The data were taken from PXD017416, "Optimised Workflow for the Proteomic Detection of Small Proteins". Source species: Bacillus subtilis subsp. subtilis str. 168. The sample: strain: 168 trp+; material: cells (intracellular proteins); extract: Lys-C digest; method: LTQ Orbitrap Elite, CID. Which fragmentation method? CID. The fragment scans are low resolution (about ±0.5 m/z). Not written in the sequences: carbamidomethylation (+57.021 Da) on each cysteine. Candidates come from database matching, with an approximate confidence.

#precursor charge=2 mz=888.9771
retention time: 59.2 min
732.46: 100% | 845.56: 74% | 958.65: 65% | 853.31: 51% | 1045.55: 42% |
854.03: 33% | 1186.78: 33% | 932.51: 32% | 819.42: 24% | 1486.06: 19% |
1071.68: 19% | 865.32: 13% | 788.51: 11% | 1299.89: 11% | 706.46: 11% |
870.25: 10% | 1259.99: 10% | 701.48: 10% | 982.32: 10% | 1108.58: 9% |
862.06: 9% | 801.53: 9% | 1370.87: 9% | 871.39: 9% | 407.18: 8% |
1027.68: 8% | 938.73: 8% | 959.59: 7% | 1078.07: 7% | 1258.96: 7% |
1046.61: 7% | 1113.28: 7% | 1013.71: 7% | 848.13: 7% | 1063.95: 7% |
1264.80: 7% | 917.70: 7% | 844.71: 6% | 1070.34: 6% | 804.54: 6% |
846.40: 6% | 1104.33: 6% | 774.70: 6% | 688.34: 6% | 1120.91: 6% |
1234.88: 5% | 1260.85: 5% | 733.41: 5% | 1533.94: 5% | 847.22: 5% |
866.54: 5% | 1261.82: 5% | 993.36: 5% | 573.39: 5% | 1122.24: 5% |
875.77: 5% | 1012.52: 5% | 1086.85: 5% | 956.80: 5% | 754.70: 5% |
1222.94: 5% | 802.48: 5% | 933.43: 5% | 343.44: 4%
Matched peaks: 732.46 y6, 845.56 y7 +L, 958.65 y8 +L, 1071.68 y9 +I, 1186.78 y10 +D, 1299.89 y11 +L, 1370.87 y12 +A, 1486.06 y13 +D, 706.46 b6, 819.42 b7 +I, 932.51 b8 +L, 1045.55 b9 +L, 1533.94 b13, 573.39 b5-H2O, 688.34 b6-H2O, 801.53 b7-H2O, 1027.68 b9-H2O, 407.18 b3 or y3, 733.41 y6 isotope, 846.40 y7 isotope, 933.43 b8 isotope, 959.59 y8 isotope, 1046.61 b9 isotope
Possible peptides:
* YQDALDILLPVEYPK - 99%
Modifications: none
Chemical formula: C84H129N17O25
Monoisotopic mass: 1775.9346 Da
Share of listed intensity explained: 60%
Backbone bonds with an ion: 9 of 14
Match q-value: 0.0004
Protein's organism: Bacillus subtilis
Observed mass: 1775.940 Da
Cleavage: one end was not made by the enzyme